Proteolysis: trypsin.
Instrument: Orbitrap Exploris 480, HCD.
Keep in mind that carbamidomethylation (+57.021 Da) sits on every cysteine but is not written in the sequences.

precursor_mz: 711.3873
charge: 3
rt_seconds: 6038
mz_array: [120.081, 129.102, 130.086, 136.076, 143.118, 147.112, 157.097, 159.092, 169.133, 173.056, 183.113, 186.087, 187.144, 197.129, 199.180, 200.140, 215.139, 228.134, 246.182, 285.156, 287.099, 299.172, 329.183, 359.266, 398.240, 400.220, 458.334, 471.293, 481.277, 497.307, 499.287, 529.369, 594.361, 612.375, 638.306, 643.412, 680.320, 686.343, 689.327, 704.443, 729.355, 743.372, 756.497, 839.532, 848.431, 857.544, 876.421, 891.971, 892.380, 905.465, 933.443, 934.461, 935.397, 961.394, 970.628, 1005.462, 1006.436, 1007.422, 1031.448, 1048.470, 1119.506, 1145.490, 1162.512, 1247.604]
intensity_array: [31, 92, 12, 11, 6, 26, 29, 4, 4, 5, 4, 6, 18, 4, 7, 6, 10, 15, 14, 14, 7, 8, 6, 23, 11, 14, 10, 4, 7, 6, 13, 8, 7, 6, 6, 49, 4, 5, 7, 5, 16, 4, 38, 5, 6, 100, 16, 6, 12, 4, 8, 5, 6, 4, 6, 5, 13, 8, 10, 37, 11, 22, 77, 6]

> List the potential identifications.
#1 (carb)-IAERESFGDNITINAVLVK (probable, 85%)

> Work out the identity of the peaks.
120.08 -> imm F | 129.10 -> a1 | 130.09 -> y1-NH3 | 147.11 -> y1 | 157.10 -> b1 | 173.06 -> GD internal | 186.09 -> NA internal | 187.14 -> IT-CO internal | 197.13 -> IT-H2O internal | 200.14 -> a2 | 215.14 -> IT internal | 228.13 -> b2 | 246.18 -> y2 | 285.16 -> NAV internal | 287.10 -> GDN internal | 299.17 -> INA internal | 329.18 -> a3 | 359.27 -> y3 | 398.24 -> INAV internal | 400.22 -> TINA internal | 458.33 -> y4 | 529.37 -> y5 | 638.31 -> b11^2 | 643.41 -> y6 | 729.36 -> b6 | 756.50 -> y7 | 839.53 -> y8-H2O | 848.43 -> a7 | 857.54 -> y8 | 876.42 -> b7 | 933.44 -> b8 | 970.63 -> y9 | 1031.45 -> b9-NH3 | 1048.47 -> b9 | 1145.49 -> b10-NH3 | 1162.51 -> b10

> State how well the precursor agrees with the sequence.
A theoretical m/z of 711.3831 puts the error at +6.0 ppm.